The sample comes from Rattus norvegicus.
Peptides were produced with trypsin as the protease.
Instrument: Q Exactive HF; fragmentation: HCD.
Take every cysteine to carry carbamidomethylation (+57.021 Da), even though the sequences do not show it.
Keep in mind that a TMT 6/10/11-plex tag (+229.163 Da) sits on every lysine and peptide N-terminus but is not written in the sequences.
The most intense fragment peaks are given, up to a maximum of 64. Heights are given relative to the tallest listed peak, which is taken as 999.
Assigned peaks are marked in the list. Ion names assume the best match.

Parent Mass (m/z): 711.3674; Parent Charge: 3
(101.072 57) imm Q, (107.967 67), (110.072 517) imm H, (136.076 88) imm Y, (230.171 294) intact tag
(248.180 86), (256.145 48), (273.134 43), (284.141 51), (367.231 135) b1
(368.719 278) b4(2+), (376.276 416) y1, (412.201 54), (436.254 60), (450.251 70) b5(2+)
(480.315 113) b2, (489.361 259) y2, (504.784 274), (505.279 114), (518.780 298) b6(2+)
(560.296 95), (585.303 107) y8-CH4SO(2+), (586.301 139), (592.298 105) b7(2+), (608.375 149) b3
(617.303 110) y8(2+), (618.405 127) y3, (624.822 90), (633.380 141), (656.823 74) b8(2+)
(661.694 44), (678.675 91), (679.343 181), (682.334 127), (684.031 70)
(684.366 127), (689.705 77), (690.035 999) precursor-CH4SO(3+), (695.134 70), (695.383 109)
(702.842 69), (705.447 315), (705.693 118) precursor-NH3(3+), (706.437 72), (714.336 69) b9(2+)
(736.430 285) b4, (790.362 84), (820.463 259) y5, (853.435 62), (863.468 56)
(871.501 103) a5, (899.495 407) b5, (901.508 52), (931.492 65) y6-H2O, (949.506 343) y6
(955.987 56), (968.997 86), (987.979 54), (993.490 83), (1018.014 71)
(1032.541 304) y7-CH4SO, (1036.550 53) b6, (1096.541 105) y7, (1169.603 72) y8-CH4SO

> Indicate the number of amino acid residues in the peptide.
The peptide is 13 residues long.

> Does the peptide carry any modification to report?
Yes. To be listed: oxidation on M7.

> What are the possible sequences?
#1 HIQQYHM(+15.99)EDSEIK [0.99]

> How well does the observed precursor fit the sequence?
The deviation from the calculated m/z of 711.3664 is +1.4 ppm.

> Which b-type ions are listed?
b1, b2, b3, b4, b5, b6, b7, b8 and b9.

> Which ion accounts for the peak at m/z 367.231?
m/z 367.231 is due to b1, that is, the first residue (H), charge 1+.

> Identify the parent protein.
Protein OS-9 (Os9, Q5RKH6), residues 127 to 139.